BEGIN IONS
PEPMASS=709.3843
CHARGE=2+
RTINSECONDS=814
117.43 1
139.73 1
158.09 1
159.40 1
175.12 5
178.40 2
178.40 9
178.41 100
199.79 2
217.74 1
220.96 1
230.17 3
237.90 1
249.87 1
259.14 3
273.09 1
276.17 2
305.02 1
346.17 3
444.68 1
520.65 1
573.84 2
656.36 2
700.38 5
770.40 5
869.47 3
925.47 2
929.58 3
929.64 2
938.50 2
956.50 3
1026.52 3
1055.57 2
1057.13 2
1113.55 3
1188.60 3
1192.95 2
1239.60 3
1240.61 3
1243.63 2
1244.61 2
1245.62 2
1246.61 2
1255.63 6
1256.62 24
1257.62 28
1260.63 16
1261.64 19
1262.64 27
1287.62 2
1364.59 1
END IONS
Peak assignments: 158.09 y1-NH3, 175.12 y1, 259.14 y2-NH3, 276.17 y2, 346.17 y3-NH3, 656.36 b3, 700.38 precursor-H2O 2+, 770.40 b4, 869.47 b5, 925.47 y8, 938.50 b6-H2O, 956.50 b6, 1026.52 y9, 1055.57 b7
Candidates:
- (tmtpro)-STYNVSVSTR (0.90)
Molecular formula: C54[13C]7H101N15[15N]2O21
Theoretical neutral mass: 1416.7533 Da
Error: +0.5 ppm
Cleavages seen: 9 of 9
Protein match: Poly(A) polymerase alpha (PAPOLA, P51003)
Protein positions: 325-334
Neutral mass: 1416.754 Da

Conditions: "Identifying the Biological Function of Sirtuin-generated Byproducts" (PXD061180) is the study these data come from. Biological source: Homo sapiens. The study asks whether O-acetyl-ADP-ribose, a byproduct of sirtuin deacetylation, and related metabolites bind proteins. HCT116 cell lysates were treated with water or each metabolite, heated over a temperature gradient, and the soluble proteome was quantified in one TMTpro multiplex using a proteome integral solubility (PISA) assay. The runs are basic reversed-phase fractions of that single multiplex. The protein sample was treated with trypsin for digestion. Recorded with HCD fragmentation (instrument: Orbitrap Fusion Lumos).